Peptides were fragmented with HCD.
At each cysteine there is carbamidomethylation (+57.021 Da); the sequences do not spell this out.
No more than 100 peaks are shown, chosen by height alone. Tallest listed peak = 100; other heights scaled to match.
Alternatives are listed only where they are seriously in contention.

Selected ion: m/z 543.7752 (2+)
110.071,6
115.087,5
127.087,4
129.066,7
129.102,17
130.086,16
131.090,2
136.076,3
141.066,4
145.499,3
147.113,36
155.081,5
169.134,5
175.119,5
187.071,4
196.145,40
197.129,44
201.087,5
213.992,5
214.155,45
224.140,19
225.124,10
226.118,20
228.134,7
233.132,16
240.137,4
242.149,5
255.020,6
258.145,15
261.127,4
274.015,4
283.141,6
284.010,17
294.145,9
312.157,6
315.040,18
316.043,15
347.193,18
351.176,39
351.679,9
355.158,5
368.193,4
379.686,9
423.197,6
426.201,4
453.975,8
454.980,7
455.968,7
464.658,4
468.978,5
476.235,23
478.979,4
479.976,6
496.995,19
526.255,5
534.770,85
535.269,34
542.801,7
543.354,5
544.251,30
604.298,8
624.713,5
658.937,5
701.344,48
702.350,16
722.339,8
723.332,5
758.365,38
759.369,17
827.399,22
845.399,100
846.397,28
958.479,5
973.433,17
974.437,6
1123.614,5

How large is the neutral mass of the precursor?
Result 1085.536 Da; calc: (m/z − 1.00728) × 2.

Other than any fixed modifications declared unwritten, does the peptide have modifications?
None to report.

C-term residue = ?
Lysine, K.

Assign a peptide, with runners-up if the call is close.
1. QLSGPQEAEK - confident, 99%

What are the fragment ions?
127.087 = internal-GP-CO | 129.102 = y1-H2O+ | 130.086 = y1-NH3+ | 131.090 = y1-NH3+ isotope | 147.113 = y1+ | 155.081 = internal-GP | 201.087 = internal-EA | 214.155 = a2+ | 224.140 = b2-H2O+ | 225.124 = b2-NH3+ | 226.118 = internal-PQ | 242.149 = b2+ | 258.145 = y2-H2O+ | 283.141 = internal-GPQ | 312.157 = b3-NH3+ | 347.193 = y3+ | 351.176 = y6++ | 351.679 = y6++ isotope | 355.158 = internal-PQE | 368.193 = b4-H2O+ | 379.686 = y7++ | 423.197 = y8++ | 426.201 = internal-PQEA | 476.235 = y4+ | 534.770 = prec-H2O++ | 535.269 = prec-H2O++ isotope | 604.298 = y5+ | 701.344 = y6+ | 702.350 = y6+ isotope | 722.339 = b7-H2O+ | 723.332 = b7-NH3+ | 758.365 = y7+ | 759.369 = y7+ isotope | 827.399 = y8-H2O+ | 845.399 = y8+ | 846.397 = y8+ isotope | 958.479 = y9+

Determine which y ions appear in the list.
y1, y3, y4, y5, y6, y7, y8 and y9.

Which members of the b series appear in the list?
b2.

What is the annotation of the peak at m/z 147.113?
Peak m/z 147.113 -> y1+: the last residue (K), charge 1+.